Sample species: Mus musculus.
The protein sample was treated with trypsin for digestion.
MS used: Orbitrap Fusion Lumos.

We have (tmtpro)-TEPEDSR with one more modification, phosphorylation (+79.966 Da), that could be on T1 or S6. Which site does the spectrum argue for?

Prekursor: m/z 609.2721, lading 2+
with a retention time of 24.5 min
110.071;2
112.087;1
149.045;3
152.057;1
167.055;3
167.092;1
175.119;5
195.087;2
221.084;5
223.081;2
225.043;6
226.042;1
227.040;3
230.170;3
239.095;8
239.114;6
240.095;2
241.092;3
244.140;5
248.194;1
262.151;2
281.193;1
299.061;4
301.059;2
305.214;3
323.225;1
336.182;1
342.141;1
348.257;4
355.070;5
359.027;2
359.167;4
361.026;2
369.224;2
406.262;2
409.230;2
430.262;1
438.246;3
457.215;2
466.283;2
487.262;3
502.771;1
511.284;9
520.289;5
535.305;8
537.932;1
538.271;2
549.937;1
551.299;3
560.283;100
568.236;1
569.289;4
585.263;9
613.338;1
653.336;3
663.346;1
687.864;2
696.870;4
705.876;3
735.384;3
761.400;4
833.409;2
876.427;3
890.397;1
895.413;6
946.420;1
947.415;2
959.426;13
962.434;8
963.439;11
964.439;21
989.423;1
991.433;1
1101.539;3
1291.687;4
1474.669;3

For b2 at 535.305, b4 at 761.400 and b5 at 876.427, S6 gives a match and placement on T1 gives none. S6 is the modified position, so the peptide reads (tmtpro)-TEPEDS(ph)R.

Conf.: 98%
Marked peaks: immonium R-17 at 112.087, y1 at 175.119, y2-98 at 244.140, cleaved tag at 305.214, y3-98 at 359.167, b1 at 406.262, b2 at 535.305, prec-98^2 at 560.283, y5-98 at 585.263, b4 at 761.400, b5 at 876.427